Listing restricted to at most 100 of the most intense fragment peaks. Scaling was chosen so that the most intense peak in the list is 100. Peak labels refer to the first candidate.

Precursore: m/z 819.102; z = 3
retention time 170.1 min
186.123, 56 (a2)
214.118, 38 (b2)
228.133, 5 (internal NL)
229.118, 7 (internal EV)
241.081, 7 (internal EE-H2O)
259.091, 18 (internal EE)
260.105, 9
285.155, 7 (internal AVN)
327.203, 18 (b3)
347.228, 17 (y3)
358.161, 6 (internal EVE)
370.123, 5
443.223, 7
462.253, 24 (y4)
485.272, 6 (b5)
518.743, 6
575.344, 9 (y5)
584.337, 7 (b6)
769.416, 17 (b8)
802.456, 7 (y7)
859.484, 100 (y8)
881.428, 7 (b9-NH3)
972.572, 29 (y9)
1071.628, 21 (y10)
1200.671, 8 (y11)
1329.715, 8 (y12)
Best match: NVLSAVNAEVEEEVLGNLLDSLK [99%]
Mods: none; Chemical formula: C106H179N27O39; Bond coverage: 14 of 22; From protein: 60S acidic ribosomal protein P2, putative (PBANKA_0407700, A0A509AI60); Residues: 27-49; Organism: Plasmodium berghei

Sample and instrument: Enzyme: trypsin. Spectrometer: Q Exactive Plus.